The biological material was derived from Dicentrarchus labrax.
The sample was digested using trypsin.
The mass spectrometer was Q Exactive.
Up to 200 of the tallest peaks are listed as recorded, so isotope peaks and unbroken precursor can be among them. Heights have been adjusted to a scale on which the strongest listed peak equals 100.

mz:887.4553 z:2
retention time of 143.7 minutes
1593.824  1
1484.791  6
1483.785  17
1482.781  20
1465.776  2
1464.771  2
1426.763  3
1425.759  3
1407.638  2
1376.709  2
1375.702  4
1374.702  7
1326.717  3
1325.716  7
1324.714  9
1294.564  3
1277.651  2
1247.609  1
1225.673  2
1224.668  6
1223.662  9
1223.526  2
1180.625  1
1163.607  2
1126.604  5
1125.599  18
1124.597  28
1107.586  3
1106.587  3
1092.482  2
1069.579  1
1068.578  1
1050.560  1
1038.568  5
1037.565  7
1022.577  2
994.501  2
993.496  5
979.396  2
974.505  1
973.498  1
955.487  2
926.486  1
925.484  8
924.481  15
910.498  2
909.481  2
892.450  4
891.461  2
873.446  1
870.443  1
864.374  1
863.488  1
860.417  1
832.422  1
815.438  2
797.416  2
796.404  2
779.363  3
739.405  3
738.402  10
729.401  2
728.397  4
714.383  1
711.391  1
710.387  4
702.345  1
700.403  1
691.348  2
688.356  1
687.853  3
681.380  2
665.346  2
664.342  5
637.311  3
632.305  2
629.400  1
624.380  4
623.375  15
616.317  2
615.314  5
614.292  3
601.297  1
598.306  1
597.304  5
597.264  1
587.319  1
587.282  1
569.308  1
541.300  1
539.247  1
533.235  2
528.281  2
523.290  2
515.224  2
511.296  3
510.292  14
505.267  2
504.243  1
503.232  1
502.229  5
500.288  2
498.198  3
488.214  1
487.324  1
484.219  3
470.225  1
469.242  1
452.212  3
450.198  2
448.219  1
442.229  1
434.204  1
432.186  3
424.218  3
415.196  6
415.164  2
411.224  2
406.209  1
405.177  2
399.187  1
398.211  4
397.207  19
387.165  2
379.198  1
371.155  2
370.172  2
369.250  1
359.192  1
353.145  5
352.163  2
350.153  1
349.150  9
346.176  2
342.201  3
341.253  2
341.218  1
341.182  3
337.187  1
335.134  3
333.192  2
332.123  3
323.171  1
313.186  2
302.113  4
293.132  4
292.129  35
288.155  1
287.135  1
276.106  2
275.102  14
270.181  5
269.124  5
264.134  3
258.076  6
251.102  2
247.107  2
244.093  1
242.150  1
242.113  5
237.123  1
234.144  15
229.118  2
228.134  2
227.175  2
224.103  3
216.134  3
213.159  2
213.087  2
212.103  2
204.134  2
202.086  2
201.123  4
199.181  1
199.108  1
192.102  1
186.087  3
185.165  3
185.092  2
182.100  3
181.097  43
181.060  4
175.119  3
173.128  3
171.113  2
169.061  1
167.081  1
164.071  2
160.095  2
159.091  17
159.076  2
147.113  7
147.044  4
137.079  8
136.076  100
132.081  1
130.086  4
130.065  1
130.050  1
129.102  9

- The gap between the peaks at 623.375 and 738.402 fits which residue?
  A difference of 115.027 is observed; it matches aspartate (D), residue mass 115.027.

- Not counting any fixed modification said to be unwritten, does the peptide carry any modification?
  The answer is no.

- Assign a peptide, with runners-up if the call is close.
  YQGTTVSLWDLLYSK
Conf.: high, 99%
Close rivals: none in contention

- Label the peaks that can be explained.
  147.113 y1; 234.144 y2; 397.207 y3; 510.292 y4; 623.375 y5; 738.402 y6; 924.481 y7; 1037.565 y8; 1124.597 y9; 1223.662 y10; 1324.714 y11; 1425.759 y12; 1482.781 y13; 292.129 b2; 349.150 b3; 450.198 b4; 129.102 y1-H2O; 130.086 y1-NH3; 216.134 y2-H2O; 379.198 y3-H2O; 1106.587 y9-H2O; 1464.771 y13-H2O; 1593.824 y14-NH3; 797.416 y14-NH3(2+); 275.102 b2-NH3; 332.123 b3-NH3; 432.186 b4-H2O; 533.235 b5-H2O; 632.305 b6-H2O; 832.422 b8-H2O; 264.134 a2; 159.076 internal GT; 173.128 internal TV-CO; 186.087 internal QG; 199.181 internal LL-CO; 201.123 internal TV; 227.175 internal LL; 229.118 internal DL; 251.102 internal YS; 269.124 internal QGT-H2O; 287.135 internal QGT; 288.155 internal TVS; 302.113 internal WD; 342.201 internal DLL; 359.192 internal GTTV; 415.196 internal LWD; 502.229 internal SLWD; 505.267 internal DLLY; 528.281 internal LWDL; 136.076 imm Y; 159.091 imm W; 137.079 imm Y+i; 160.095 imm W+i; 276.106 b2-NH3+i; 293.132 b2+i; 350.153 b3+i; 398.211 y3+i; 503.232 internal SLWD+i; 511.296 y4+i; 624.380 y5+i; 739.405 y6+i; 925.484 y7+i; 926.486 y7+2i; 1038.568 y8+i; 1107.586 y9-H2O+i; 1125.599 y9+i; 1126.604 y9+2i; 1224.668 y10+i; 1225.673 y10+2i; 1325.716 y11+i; 1326.717 y11+2i; 1426.763 y12+i; 1465.776 y13-H2O+i; 1483.785 y13+i; 1484.791 y13+2i
Apparently also in the isolation window: VLGVLAMIDEGETDWK (2+), giving 213.159 b2; 270.181 b3; 333.192 y2; 369.250 b4; 448.219 y3; 864.374 y7; 979.396 y8; 1092.482 y9; 1223.526 y10; 1294.564 y11; 1407.638 y12